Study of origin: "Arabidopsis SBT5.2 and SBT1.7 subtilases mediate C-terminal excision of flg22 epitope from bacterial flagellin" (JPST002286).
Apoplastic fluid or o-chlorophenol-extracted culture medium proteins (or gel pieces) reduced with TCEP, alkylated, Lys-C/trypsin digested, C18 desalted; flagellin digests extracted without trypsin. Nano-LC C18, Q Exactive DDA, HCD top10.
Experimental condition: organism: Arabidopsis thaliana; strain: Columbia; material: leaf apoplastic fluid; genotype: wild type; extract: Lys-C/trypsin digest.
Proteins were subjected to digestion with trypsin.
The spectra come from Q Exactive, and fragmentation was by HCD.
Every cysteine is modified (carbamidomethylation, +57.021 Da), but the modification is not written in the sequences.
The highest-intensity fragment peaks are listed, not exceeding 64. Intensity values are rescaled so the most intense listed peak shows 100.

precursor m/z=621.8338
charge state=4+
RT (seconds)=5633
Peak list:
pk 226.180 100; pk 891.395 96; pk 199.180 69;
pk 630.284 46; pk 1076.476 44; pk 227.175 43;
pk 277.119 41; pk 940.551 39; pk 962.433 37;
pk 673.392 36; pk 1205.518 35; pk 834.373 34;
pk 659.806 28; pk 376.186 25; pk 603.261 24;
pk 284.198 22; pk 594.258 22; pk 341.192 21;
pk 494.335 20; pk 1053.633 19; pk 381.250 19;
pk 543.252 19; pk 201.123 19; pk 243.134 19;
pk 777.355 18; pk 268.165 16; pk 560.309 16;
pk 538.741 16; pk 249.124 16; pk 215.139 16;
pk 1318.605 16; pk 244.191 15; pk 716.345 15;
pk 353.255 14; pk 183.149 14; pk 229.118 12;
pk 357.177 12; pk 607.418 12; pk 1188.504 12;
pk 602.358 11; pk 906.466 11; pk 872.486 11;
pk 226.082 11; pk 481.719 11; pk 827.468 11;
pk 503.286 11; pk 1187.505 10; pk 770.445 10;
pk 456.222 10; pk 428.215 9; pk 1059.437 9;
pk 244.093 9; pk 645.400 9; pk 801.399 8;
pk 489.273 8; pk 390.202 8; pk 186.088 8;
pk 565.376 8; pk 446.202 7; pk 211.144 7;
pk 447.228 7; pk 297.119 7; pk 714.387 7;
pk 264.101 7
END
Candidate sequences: {"LLFEVAPLGLLIENAGGFSSDGHK": "very strong"}
Modifications: none; Elemental formula: C114H178N28O34; Calculated mass: 2483.3060 Da; Matched intensity: 84%; Cleavages seen: 19 of 23; Neutral mass: 2483.306 Da
What each peak is:
183.149 internal-PL-CO
186.088 internal-NA
199.180 a2
201.123 internal-EV-CO
211.144 internal-PL
215.139 internal-IE-CO
226.082 internal-EN-H2O
227.175 b2
229.118 internal-EV
243.134 internal-IE
244.093 internal-EN
249.124 internal-FE-CO
268.165 internal-VAP
277.119 internal-FE
284.198 internal-LGL
341.192 y3
357.177 internal-IEN
376.186 internal-FEV
381.250 internal-VAPL
390.202 internal-LFE
428.215 internal-IENA
446.202 y9 2+
456.222 y4
481.719 y10 2+
489.273 internal-LFEV
494.335 internal-PLGLL
503.286 b4
538.741 y11 2+
543.252 y5
594.258 y12-H2O 2+
602.358 b5
603.261 y12 2+
607.418 internal-PLGLLI
630.284 y6
645.400 a6
659.806 y13 2+
673.392 b6
716.345 y14 2+
770.445 b7
777.355 y7
801.399 y16 2+
834.373 y8
891.395 y9
906.466 y18 2+
940.551 b9
962.433 y10
1053.633 b10
1076.476 y11
1187.505 y12-H2O
1188.504 y12-H2O iso1
1205.518 y12
1318.605 y13